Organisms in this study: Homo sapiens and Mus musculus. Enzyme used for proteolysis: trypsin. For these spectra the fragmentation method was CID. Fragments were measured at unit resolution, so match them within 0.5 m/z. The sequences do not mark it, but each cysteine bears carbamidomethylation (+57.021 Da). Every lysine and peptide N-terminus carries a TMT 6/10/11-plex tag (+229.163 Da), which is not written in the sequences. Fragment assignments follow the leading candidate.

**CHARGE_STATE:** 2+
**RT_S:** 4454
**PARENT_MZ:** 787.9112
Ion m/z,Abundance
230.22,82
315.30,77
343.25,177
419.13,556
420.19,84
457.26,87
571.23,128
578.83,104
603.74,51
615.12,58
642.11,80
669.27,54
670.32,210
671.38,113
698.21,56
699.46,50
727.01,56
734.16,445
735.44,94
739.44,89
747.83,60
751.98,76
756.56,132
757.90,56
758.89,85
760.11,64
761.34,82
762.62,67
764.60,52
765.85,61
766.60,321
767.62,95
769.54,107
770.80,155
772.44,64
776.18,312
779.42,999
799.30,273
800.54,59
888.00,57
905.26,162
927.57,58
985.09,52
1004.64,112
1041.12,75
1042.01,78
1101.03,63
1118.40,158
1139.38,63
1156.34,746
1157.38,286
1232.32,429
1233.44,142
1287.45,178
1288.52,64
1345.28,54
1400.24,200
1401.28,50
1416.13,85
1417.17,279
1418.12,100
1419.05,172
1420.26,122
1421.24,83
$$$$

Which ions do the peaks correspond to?
mz,ion
419.13,y3 +MLR
776.18,y6 +QND
905.26,y7 +E
1118.40,y9 +NV
1232.32,y10 +N
343.25,b1 +I
457.26,b2 +N
571.23,b3 +N
670.32,b4 +V
799.30,b5 +E
1156.34,b8 +QND
1287.45,b9 +M
1139.38,b8-17
420.19,y3+i
671.38,b4+i
1157.38,b8+i
1233.44,y10+i
1288.52,b9+i

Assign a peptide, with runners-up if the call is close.
INNVEQNDMLR, almost certain, 99%

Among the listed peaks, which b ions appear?
b1, b2, b3, b4, b5, b8 and b9.